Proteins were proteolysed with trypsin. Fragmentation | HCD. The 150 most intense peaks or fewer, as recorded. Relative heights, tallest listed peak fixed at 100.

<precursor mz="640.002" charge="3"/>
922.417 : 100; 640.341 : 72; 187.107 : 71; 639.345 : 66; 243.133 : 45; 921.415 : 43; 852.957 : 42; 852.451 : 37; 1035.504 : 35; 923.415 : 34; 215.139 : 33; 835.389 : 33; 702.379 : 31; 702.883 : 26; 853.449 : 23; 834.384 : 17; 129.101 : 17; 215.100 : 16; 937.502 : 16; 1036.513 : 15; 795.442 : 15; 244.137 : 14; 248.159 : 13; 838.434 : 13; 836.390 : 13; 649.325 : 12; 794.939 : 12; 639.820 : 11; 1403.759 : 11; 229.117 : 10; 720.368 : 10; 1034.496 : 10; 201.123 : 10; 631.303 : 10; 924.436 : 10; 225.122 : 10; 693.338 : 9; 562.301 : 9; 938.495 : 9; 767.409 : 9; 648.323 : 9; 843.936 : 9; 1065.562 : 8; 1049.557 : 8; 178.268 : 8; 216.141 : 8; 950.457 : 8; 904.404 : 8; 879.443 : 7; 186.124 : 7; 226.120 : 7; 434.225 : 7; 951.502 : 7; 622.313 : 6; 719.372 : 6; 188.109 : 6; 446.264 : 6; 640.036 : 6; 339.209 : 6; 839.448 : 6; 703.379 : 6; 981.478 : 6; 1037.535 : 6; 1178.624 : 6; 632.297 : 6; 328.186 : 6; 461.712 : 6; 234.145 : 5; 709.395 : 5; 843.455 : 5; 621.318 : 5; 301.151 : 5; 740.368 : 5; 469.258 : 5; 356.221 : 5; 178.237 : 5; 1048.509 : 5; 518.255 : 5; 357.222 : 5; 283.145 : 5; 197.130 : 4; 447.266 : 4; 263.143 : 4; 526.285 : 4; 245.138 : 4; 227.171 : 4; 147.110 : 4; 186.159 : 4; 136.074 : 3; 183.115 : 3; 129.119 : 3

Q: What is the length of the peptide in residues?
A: A total of 17 residues.

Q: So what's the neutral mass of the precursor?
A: 1916.984 Da = 3 × (m/z − 1.00728).

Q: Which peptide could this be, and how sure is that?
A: {"DVDGKPQIQVEFKGETK": "99%"}

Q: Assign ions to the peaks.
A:
| m/z | ion |
|---|---|
| 147.11 | y(1) |
| 248.16 | y(2) |
| 434.23 | y(4) |
| 709.40 | y(6) |
| 838.43 | y(7) |
| 937.50 | y(8) |
| 469.26 | y(8)++ |
| 1065.56 | y(9) |
| 1178.62 | y(10) |
| 1403.76 | y(12) |
| 702.38 | y(12)++ |
| 794.94 | y(14)++ |
| 852.45 | y(15)++ |
| 215.10 | b(2) |
| 740.37 | b(7) |
| 129.10 | y(1)-H2O |
| 843.46 | y(15)-H2O++ |
| 843.94 | y(15)-NH3++ |
| 187.11 | a(2) |
| 301.15 | int. DGK |
| 188.11 | a(2) isotope |
| 702.88 | y(12)++ isotope |
| 703.38 | y(12)++ 2nd isotope |
| 795.44 | y(14)++ isotope |
| 852.96 | y(15)++ isotope |

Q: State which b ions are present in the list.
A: b2 and b7.

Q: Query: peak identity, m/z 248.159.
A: m/z 248.159, ion y(2), the last 2 residues (TK), charge 1+.